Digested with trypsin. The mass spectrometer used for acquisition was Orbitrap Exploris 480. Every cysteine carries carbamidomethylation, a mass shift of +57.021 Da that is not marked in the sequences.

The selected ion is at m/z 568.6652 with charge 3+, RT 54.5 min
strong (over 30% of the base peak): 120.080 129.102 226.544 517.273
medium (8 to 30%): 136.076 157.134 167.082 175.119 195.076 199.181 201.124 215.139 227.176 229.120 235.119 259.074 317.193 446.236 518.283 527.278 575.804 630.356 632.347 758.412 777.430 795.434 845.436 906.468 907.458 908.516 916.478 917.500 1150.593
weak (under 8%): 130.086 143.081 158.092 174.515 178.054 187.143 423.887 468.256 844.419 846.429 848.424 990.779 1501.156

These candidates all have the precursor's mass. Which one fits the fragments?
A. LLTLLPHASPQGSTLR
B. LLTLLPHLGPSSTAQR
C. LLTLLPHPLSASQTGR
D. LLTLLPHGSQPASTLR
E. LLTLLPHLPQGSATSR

A = LLTLLPHASPQGSTLR. Compare the matched b and y ions: 9 for A, 7 for B, 7 for C, 7 for D and 7 for E.

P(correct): 98%
Fragment matches:
175.119: y1
758.412: y7
845.436: y8
916.478: y9
527.278: y10++
1150.593: y11
575.804: y11++
632.347: y12++
227.176: b2
158.092: y1-NH3
199.181: a2
Likely co-fragmented peptide: QM(ox)VEYKEFLAEAAR, charge 3, m/z 567.62; its peaks: y3 317.193, y4 446.236, y5 517.273, y6 630.356, y7 777.430, y8 906.468